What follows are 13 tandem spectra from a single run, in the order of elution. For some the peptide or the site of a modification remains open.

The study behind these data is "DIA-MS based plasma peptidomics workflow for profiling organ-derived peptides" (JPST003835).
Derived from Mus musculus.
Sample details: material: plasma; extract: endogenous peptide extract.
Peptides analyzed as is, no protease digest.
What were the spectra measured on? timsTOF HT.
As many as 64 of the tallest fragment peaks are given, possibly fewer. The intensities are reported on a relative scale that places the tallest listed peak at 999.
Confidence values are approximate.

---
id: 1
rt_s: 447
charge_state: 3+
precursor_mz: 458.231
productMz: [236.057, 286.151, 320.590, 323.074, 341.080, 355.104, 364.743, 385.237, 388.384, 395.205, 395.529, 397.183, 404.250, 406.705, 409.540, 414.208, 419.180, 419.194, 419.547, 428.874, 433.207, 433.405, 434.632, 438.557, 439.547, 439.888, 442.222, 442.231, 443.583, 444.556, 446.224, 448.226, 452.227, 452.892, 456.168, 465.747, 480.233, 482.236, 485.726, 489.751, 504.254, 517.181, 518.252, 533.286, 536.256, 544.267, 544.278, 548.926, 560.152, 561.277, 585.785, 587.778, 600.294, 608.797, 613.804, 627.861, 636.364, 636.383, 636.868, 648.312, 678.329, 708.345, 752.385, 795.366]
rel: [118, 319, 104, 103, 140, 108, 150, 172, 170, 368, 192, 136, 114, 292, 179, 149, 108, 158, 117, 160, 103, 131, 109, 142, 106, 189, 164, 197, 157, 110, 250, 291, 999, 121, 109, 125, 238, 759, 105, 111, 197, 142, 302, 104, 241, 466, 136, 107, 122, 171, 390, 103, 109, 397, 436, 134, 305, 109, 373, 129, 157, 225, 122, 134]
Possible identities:
- [Acetyl]-SRQFSSRSGYR: 0.95
Modified residues: acetylation on the N-terminus
Calculated monoisotopic mass: 1371.6644 Da
Share of listed intensity explained: 42%
Protein's organism: Homo sapiens
Assigned peaks: precursor-H2O^3+ at 452.227 | y_4 at 482.236 | y_9^2+ at 544.267 | y_10-NH3^2+ at 613.804 | y_3 at 395.205 | b_2 at 286.151 | b_9^2+ at 518.252 | y_7^2+ at 406.705 | b_7^2+ at 446.224 | y_8^2+ at 480.233 | y_6-NH3 at 708.345 | b_4 at 561.277 | b_3 at 414.208 | b_3-NH3 at 397.183 | y_7-NH3 at 795.366 | b_5 at 648.312 | a_4 at 533.286

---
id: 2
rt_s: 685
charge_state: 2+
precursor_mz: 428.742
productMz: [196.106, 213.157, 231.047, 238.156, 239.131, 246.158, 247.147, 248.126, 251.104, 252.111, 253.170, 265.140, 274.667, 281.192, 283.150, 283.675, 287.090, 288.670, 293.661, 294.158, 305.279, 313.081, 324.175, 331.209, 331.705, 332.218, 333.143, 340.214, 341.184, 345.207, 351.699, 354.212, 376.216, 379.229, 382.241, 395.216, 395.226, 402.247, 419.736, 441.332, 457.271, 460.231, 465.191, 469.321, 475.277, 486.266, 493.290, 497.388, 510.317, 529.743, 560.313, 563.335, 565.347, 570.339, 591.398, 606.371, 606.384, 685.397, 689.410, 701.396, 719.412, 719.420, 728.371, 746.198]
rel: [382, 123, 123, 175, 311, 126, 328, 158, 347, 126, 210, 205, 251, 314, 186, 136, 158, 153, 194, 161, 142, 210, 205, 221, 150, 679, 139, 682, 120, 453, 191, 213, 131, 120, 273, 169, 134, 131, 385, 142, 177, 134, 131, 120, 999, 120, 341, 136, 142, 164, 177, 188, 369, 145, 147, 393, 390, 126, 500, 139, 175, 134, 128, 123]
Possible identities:
- HGAKVLTM: 0.80
Assigned peaks: b_5-H2O at 475.277 | b_7-H2O at 689.410 | b_7-H2O^2+ at 345.207 | b_6 at 606.371 | precursor-H2O^2+ at 419.736 | y_2 at 251.104 | b_5 at 493.290 | b_5^2+ at 247.147 | b_7^2+ at 354.212 | y_7-NH3^2+ at 351.699 | y_7 at 719.412 | y_7-H2O at 701.396

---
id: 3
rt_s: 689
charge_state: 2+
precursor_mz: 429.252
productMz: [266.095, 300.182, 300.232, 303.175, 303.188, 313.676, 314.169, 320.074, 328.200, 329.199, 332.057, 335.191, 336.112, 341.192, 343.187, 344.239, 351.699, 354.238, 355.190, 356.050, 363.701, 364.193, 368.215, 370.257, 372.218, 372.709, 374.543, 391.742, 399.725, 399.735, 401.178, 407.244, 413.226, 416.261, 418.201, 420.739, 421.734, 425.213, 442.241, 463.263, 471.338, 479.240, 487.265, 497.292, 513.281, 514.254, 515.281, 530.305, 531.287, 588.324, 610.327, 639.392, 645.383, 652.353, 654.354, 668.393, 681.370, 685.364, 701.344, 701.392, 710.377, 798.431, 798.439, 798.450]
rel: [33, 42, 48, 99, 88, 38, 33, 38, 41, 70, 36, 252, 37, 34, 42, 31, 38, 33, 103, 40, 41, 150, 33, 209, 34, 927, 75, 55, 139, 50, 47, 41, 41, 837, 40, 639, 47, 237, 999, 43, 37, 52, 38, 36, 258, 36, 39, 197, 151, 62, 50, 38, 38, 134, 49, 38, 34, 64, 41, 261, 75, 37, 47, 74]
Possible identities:
- RGLDARGL: 0.85
- RLGDAVRA: 0.15
Modified residues: none
Calculated monoisotopic mass: 856.4879 Da
Share of listed intensity explained: 52%
Protein's organism: Mus musculus
Assigned peaks for the first candidate: b_4 at 442.241 | y_4 at 416.261 | precursor-NH3^2+ at 420.739 | y_7 at 701.392 | b_5 at 513.281 | b_6^2+ at 335.191 | b_4-NH3 at 425.213 | y_5 at 531.287 | b_6-NH3 at 652.353 | b_7-NH3^2+ at 355.190 | y_3-NH3 at 328.200 | b_7^2+ at 363.701 | y_5-NH3 at 514.254

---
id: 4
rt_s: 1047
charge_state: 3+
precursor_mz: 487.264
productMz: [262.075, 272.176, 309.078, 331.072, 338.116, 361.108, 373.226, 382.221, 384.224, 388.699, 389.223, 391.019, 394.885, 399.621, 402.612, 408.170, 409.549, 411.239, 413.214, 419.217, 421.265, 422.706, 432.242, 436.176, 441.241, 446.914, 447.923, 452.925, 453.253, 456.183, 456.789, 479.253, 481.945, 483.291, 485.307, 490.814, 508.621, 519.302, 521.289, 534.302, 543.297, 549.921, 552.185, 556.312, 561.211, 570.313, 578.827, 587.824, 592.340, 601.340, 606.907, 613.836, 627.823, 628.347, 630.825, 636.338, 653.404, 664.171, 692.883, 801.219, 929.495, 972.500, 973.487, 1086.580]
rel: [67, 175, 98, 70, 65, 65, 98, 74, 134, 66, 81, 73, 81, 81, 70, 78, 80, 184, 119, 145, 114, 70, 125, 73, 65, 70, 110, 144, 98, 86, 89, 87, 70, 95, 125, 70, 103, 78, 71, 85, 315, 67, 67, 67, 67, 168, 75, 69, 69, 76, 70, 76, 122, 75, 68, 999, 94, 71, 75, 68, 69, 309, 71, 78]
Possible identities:
- WLKDKLKDEDLG: 0.85
Modified residues: none
Calculated monoisotopic mass: 1458.7718 Da
Share of listed intensity explained: 31%
Assigned peaks: b_10^2+ at 636.338 | b_4 at 543.297 | b_3-NH3 at 411.239 | a_2 at 272.176 | b_9-NH3^2+ at 570.313 | b_10-NH3^2+ at 627.823 | b_7^2+ at 456.789 | b_11^2+ at 692.883 | b_9^2+ at 578.827

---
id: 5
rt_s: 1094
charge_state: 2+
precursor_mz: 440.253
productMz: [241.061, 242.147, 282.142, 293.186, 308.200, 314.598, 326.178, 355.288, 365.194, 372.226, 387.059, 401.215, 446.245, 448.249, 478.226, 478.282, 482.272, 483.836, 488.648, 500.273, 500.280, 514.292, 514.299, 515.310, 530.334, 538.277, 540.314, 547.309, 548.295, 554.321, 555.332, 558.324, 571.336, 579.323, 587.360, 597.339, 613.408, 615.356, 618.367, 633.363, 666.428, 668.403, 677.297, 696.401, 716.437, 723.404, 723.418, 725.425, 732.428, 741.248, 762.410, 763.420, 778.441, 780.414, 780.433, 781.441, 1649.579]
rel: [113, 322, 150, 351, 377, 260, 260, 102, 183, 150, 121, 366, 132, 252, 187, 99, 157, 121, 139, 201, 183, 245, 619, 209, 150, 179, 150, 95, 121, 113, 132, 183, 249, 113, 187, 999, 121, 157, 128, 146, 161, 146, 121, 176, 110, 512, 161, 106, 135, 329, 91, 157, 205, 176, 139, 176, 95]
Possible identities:
- VGMIITFV: 0.90
- VGLMLLSF: 0.05
Modified residues: none
Calculated monoisotopic mass: 878.4936 Da
Share of listed intensity explained: 25%
Protein's organism: Mus musculus
Assigned peaks for the first candidate: b_6-H2O at 597.339 | b_5 at 514.299 | y_6 at 723.404 | b_4 at 401.215 | b_6 at 615.356 | y_7 at 780.433 | b_7 at 762.410

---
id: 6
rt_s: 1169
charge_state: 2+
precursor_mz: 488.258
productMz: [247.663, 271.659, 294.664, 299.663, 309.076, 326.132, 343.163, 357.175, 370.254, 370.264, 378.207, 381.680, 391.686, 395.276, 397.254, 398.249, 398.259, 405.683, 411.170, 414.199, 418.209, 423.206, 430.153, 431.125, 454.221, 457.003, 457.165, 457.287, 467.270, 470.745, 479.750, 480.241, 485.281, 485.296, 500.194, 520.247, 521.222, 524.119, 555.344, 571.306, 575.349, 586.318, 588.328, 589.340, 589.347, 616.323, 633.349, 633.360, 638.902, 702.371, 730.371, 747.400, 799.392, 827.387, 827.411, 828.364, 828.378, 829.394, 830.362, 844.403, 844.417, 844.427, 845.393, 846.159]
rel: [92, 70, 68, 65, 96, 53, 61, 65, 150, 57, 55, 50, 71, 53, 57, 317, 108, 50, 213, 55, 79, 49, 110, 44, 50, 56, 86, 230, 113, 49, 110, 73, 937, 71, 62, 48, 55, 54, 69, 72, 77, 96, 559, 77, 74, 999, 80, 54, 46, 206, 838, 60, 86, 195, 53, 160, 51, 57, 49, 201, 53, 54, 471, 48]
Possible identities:
- RGLASMNNL: 0.90
Modified residues: none
Calculated monoisotopic mass: 974.4967 Da
Share of listed intensity explained: 56%
Protein's organism: Mus musculus
Assigned peaks: b_6 at 616.323 | b_5 at 485.281 | b_7 at 730.371 | a_6 at 588.328 | b_4 at 398.249 | a_5 at 457.287 | a_7 at 702.371 | b_8 at 844.403 | b_8-NH3 at 827.387 | a_4 at 370.254 | b_5-H2O at 467.270 | b_6-H2O^2+ at 299.663 | b_7-NH3^2+ at 357.175 | y_3-NH3 at 343.163 | b_8-NH3^2+ at 414.199

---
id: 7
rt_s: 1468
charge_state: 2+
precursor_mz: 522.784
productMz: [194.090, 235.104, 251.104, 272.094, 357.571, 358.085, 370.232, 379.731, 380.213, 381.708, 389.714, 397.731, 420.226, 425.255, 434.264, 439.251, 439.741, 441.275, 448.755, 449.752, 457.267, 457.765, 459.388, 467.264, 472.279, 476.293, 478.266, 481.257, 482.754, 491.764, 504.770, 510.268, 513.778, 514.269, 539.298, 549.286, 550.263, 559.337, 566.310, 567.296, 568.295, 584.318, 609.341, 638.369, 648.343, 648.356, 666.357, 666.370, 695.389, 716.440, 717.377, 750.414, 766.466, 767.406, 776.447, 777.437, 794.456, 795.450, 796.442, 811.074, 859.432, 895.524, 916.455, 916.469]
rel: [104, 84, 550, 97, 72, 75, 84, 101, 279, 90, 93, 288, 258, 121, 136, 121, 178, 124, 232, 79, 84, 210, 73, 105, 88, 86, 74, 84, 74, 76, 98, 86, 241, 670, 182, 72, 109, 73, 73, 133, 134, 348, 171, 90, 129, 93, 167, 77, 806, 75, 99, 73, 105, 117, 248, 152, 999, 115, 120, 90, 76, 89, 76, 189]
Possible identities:
- KGSFFKVTM: 0.95
Modified residues: none
Calculated monoisotopic mass: 1043.5474 Da
Share of listed intensity explained: 51%
Protein's organism: Mus musculus
Assigned peaks: b_7 at 794.456 | b_6 at 695.389 | precursor-NH3^2+ at 514.269 | y_2 at 251.104 | b_7^2+ at 397.731 | b_4 at 420.226 | b_7-H2O at 776.447 | precursor-H2O^2+ at 513.778 | a_5 at 539.298 | b_8-NH3^2+ at 439.741 | b_7-NH3 at 777.437 | b_5 at 567.296 | b_8-H2O^2+ at 439.251 | b_5-NH3 at 550.263 | int. SFFK at 510.268 | y_7 at 859.432 | y_8 at 916.455 | y_4 at 478.266 | b_5-H2O at 549.286

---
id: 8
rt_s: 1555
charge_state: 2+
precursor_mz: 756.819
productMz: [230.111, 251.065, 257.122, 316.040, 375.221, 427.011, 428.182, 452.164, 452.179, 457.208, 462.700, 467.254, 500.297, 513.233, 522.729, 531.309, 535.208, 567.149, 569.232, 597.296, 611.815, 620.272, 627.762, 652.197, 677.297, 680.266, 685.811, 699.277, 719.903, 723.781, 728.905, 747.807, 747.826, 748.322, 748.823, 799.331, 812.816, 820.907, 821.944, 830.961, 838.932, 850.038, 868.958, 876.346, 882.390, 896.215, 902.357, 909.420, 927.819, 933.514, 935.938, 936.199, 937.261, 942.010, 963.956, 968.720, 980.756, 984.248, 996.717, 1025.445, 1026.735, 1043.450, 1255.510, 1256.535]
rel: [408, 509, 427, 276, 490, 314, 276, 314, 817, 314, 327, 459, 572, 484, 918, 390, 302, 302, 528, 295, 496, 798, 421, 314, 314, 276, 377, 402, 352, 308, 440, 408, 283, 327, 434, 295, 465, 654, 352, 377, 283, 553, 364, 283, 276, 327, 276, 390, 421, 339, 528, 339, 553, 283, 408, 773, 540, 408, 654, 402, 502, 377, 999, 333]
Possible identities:
- QEPDPFTYDYHT: 0.65
Assigned peaks: y_10 at 1255.510 | b_4-H2O at 452.179 | y_2 at 257.122 | a_2 at 230.111 | precursor-H2O^2+ at 747.807 | y_8-H2O at 1025.445 | y_8 at 1043.450 | b_10 at 1256.535 | y_4 at 535.208 | y_6 at 799.331 | y_5-H2O at 680.266

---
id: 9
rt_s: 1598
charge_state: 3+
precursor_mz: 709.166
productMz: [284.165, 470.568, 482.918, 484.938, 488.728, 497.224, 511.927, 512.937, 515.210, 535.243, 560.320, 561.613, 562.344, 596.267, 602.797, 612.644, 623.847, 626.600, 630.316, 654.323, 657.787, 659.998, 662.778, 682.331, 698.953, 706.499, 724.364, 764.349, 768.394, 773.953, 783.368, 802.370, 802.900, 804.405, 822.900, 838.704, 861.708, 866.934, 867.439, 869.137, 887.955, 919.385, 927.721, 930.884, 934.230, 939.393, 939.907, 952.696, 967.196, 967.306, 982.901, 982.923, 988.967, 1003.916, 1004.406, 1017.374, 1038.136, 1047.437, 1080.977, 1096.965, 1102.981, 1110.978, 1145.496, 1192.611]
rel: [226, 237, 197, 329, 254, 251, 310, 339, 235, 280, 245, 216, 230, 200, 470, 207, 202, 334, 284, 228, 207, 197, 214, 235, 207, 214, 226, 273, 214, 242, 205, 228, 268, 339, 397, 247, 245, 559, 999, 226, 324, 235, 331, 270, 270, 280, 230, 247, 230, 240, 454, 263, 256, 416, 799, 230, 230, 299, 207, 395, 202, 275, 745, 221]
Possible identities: unidentified

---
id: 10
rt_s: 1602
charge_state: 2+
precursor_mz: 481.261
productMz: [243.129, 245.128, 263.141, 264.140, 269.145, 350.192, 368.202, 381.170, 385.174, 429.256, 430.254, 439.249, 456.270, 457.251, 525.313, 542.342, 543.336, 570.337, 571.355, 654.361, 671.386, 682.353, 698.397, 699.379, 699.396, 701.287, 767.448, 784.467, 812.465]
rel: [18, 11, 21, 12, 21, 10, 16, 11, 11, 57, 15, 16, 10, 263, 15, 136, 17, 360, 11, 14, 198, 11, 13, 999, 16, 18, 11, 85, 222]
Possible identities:
- RGATALELM: 0.90
Modified residues: none
Calculated monoisotopic mass: 960.5063 Da
Share of listed intensity explained: 91%
Protein's organism: Mus musculus
Assigned peaks: b_7 at 699.379 | b_6 at 570.337 | b_5 at 457.251 | b_8 at 812.465 | a_7 at 671.386 | a_6 at 542.342 | a_8 at 784.467 | a_5 at 429.256 | y_2 at 263.141 | b_4-H2O at 368.202 | b_7-NH3 at 682.353 | b_7^2+ at 350.192

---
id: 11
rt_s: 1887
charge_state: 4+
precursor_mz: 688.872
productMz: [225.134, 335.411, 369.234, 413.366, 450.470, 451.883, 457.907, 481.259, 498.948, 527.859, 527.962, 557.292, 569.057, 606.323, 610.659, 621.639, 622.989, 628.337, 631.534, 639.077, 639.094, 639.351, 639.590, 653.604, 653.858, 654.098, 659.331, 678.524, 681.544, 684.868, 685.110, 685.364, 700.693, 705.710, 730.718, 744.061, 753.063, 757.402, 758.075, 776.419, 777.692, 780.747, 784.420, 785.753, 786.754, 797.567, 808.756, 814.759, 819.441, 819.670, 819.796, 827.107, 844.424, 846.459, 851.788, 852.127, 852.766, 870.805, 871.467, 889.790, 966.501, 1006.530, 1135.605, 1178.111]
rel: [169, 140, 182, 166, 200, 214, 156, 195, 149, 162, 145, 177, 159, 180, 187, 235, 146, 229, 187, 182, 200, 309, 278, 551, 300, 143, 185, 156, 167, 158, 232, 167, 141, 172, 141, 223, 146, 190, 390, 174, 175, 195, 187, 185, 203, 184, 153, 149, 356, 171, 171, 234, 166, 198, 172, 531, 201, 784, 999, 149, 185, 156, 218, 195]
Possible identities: unidentified

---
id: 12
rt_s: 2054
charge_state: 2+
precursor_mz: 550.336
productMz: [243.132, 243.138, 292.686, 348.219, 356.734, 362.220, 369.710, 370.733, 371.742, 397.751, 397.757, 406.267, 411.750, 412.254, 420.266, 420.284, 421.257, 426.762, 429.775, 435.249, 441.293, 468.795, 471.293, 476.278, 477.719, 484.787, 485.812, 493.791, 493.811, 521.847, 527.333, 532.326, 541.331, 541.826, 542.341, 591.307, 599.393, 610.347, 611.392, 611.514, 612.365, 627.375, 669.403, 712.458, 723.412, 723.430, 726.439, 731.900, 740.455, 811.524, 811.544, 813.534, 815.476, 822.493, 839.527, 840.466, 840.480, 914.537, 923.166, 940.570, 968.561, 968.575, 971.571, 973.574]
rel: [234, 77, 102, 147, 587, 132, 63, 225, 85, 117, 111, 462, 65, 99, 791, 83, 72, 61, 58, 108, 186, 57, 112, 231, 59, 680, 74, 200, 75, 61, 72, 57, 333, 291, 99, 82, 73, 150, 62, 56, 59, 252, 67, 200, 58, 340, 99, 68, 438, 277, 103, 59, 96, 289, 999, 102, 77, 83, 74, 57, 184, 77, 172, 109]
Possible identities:
- KGVRWLVEL: 0.99
Modified residues: none
Calculated monoisotopic mass: 1098.6550 Da
Share of listed intensity explained: 61%
Protein's organism: Mus musculus
Assigned peaks: b_7 at 839.527 | b_7^2+ at 420.266 | b_8^2+ at 484.787 | b_6 at 740.455 | b_6-NH3 at 723.430 | precursor-H2O^2+ at 541.331 | precursor-NH3^2+ at 541.826 | b_7-NH3 at 822.493 | a_7 at 811.524 | b_5 at 627.375 | y_2-H2O at 243.132 | b_8-NH3^2+ at 476.278 | b_6^2+ at 370.733 | a_6 at 712.458 | b_4 at 441.293 | b_8 at 968.561 | y_8 at 971.571 | b_5-NH3 at 610.347 | b_6-NH3^2+ at 362.220 | y_6 at 815.476 | y_7 at 914.537 | b_7-NH3^2+ at 411.750 | a_8 at 940.570

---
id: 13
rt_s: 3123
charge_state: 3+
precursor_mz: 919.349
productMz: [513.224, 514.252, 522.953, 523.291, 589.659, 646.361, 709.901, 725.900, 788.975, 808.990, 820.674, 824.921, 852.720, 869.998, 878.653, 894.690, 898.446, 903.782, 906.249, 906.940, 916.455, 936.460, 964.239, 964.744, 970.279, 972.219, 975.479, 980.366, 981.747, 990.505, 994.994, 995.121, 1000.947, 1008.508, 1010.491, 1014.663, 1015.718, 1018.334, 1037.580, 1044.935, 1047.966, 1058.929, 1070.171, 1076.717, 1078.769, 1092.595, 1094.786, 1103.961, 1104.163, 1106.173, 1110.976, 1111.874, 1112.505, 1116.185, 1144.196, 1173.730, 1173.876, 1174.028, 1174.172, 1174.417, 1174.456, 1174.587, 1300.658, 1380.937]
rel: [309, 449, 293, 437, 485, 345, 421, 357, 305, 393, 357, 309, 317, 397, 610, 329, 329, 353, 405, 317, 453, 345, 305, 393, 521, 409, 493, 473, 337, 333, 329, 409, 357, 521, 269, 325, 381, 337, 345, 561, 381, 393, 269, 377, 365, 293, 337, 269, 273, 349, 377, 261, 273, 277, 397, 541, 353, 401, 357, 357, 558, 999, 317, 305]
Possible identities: unassigned